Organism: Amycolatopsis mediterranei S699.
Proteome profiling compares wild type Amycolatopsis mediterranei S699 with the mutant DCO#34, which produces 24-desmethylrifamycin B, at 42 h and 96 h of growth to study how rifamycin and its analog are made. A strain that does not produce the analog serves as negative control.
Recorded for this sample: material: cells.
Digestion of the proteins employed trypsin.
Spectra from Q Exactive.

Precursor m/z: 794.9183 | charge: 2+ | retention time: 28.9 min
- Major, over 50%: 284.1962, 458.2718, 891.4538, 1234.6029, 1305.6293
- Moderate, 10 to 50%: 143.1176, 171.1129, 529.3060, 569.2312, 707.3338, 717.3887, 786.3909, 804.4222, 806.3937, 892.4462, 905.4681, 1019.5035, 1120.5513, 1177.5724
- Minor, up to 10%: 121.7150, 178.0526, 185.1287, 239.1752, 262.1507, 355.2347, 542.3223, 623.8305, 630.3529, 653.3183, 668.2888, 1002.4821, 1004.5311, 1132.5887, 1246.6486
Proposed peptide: AVIAGGTQSSSTAPVSR (very high)
Molecular formula: C65H113N21O25; Calculated monoisotopic mass: 1587.8216 Da; Matched intensity: 78%; From protein: Probable acetyl-CoA acetyltransferase (RAM_36985, A0A9R0UCG4); Position in protein: 107-123; Organism: Amycolatopsis mediterranei; Stretches of unproven order: A1-V2, P14-V15, S16-R17
Annotation: a(2) (143.1176), b(2) (171.1129), internal IA (185.1287), y(2) (262.1507), b(3) (284.1962), b(4) (355.2347), y(4) (458.2718), y(5) (529.3060), y(6) (630.3529), y(14)++ (653.3183), y(7) (717.3887), precursor-NH3++ (786.3909), y(8) (804.4222), y(9) (891.4538), y(10)-NH3 (1002.4821), y(10) (1019.5035), y(11) (1120.5513), y(12) (1177.5724), y(13) (1234.6029), y(14) (1305.6293)
Probable second peptide in the scan: QSGANQVVVSSETAGR/2 at m/z 795.40, with y(7) (707.3338), y(8) (806.3937), y(9) (905.4681), y(10) (1004.5311), y(11) (1132.5887)